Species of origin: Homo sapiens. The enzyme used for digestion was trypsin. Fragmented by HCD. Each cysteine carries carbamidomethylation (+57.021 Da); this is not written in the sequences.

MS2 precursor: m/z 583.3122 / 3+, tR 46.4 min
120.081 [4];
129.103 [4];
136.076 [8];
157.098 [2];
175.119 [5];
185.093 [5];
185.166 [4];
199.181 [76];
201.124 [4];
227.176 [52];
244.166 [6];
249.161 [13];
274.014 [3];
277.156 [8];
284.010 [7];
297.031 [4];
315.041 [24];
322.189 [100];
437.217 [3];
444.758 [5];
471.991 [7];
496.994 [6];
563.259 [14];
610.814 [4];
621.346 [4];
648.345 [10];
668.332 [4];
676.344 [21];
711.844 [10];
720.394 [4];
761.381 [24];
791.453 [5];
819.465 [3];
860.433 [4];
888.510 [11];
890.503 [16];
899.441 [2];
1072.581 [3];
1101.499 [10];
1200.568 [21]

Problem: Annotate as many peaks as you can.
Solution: 175.119 = y(1) | 322.189 = y(2) | 437.217 = y(3) | 610.814 = y(10)(2+) | 668.332 = y(11)(2+) | 711.844 = y(12)(2+) | 761.381 = y(13)(2+) | 227.176 = b(2) | 199.181 = a(2) | 120.081 = imm F

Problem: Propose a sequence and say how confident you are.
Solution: {"LLVSDSSRPGWLN(deam)FR": "firm, 99%"}